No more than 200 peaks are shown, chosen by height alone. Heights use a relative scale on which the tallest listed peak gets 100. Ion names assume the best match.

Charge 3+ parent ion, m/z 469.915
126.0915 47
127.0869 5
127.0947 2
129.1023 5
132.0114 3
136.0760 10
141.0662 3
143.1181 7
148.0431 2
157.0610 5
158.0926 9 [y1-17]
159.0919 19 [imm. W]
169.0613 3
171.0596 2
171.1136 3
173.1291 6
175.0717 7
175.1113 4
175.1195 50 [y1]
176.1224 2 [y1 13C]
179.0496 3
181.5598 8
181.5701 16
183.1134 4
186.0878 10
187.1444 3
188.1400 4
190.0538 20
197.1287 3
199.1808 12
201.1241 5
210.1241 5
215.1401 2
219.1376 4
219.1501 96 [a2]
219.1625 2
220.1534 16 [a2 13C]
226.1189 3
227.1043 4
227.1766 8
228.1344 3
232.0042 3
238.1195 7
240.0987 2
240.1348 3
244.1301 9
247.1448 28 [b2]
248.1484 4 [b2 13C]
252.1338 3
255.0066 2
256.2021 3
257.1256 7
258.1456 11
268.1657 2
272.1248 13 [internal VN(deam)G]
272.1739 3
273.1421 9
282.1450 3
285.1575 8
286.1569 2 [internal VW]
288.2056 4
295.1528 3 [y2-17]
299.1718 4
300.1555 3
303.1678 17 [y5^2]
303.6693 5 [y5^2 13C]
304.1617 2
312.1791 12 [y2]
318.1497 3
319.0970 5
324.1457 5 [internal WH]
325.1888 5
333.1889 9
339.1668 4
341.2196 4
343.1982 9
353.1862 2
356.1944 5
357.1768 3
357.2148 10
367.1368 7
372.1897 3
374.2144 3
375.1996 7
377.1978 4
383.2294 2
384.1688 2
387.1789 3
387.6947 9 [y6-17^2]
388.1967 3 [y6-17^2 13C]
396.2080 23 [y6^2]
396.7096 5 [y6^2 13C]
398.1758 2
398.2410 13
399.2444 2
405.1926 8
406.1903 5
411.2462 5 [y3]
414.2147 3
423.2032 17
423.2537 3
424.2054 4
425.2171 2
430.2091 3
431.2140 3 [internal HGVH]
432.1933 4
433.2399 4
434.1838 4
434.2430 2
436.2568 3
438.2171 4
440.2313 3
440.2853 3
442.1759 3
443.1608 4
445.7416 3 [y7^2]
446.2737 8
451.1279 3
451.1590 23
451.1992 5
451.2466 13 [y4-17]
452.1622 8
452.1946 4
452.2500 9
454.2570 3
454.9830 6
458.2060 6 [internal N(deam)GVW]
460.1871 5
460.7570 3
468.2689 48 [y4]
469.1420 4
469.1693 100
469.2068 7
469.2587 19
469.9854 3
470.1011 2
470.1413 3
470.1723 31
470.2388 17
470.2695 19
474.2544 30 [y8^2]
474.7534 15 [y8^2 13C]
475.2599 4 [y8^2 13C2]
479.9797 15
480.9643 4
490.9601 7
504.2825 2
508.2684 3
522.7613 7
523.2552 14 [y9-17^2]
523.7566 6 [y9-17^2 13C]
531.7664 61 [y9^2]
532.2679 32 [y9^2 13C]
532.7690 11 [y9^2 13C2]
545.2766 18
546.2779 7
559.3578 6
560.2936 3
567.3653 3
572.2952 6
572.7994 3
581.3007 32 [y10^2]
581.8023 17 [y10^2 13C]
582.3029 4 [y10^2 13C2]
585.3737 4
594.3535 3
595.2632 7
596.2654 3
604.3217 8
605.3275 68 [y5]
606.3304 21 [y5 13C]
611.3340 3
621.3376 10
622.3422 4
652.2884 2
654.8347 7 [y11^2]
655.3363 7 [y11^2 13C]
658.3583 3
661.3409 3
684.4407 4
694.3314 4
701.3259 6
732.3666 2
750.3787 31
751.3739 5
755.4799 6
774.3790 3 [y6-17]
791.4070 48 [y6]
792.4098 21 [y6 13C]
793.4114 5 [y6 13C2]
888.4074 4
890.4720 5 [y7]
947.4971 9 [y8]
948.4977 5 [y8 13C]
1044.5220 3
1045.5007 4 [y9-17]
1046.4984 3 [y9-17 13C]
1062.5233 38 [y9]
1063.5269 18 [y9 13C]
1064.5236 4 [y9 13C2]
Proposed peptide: VFVN(deam)GVWHGVHR
Estimated confidence: confident, 99%
Formula: C66H94N20O15
Calculated monoisotopic mass: 1406.7208 Da
Intensity explained: 47%
Cleavages seen: 11 of 11
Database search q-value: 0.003
Source protein: DNA-directed RNA polymerase II subunit RPB2 (RPB2, P08518)
Order not shown by the fragments: none

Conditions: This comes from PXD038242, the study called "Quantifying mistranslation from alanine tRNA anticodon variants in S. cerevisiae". The sample was taken from Saccharomyces cerevisiae. Conditions of this sample: material: cells; medium: medium lacking leucine and uracil. The proteins had been digested by trypsin. These are HCD spectra acquired on Orbitrap Eclipse.